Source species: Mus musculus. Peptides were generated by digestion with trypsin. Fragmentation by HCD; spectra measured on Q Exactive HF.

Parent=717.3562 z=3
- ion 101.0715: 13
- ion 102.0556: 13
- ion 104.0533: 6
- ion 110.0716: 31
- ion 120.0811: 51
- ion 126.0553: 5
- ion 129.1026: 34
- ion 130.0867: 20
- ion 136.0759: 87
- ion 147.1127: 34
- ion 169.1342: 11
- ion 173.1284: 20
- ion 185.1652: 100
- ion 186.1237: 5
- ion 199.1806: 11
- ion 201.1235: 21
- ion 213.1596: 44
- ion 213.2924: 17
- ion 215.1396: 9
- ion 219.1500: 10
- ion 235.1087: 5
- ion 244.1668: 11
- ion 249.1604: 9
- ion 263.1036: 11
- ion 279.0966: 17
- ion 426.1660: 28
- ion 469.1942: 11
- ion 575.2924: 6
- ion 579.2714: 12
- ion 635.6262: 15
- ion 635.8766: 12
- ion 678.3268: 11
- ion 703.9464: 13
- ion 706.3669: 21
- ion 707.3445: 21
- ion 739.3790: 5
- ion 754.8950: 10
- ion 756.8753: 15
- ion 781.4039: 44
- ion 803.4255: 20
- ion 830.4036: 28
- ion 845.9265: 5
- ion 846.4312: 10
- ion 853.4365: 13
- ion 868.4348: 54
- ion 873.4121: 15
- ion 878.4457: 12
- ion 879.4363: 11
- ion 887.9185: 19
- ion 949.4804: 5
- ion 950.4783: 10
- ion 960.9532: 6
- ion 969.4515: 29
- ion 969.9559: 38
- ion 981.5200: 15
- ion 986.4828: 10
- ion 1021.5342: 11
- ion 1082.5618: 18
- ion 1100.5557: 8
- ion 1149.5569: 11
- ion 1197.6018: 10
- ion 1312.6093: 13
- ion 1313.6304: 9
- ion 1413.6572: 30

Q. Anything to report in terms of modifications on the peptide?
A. No modifications to list.

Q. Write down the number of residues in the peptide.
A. Length: 18 residues.

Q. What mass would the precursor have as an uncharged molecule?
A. Taking the proton mass 1.00728 off the m/z and then multiplying by 3 gives 2149.047 Da.

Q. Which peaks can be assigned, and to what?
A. y1+ (147.1127), y6+ (781.4039), y7+ (868.4348), y8+ (981.5200), y9+ (1082.5618), y10+ (1197.6018), y11+ (1312.6093), y12+ (1413.6572), y12++ (707.3445), y13++ (756.8753), y14++ (830.4036), y15++ (887.9185), y16++ (969.4515), b2+ (213.1596), y1-H2O+ (129.1026), y1-NH3+ (130.0867), a2+ (185.1652), internal VT-CO (173.1284), internal VT (201.1235), internal TI (215.1396), internal DF-CO (235.1087), internal DF (263.1036), internal YD (279.0966), internal YDF (426.1660), Imm-M (104.0533), Imm-F (120.0811), Imm-Y (136.0759), y16++ isotope (969.9559)

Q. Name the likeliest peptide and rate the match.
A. VLYDFVTDDTISPYSRMK (prob. 0.99)

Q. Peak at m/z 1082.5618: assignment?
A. The ion y9+ accounts for m/z 1082.5618: the last 9 residues (TISPYSRMK), charge 1+.